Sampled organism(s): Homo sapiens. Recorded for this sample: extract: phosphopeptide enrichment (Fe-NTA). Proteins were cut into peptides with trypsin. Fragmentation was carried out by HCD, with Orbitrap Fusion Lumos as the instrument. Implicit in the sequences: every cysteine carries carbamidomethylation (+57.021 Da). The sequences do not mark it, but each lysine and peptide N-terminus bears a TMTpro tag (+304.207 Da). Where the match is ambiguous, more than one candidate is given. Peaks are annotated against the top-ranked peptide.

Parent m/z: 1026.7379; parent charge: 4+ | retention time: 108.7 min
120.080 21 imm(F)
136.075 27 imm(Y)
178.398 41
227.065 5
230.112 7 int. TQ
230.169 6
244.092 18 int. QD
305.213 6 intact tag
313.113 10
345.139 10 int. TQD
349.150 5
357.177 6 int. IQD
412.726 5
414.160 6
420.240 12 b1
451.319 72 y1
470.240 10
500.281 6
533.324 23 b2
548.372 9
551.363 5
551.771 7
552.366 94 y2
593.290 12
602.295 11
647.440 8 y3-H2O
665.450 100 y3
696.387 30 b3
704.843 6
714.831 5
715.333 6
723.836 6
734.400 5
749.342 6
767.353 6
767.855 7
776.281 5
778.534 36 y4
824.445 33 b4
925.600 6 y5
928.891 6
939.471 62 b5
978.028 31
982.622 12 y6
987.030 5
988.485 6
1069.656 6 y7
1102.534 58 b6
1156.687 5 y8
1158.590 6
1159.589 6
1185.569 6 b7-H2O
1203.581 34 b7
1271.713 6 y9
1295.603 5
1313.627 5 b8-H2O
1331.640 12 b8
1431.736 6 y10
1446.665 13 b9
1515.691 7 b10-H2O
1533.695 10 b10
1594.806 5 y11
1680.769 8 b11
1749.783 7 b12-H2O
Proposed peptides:
- DIYQDYTQDSFSIQDGNSQYCDSSGFILTK (0.99)
Modifications: only the fixed ones; Formula: C167[13C]14H269N39[15N]4O63S; Cleavages seen: 22 of 29; Neutral mass: 4102.922 Da; Residues the ladder does not order: S12-Q19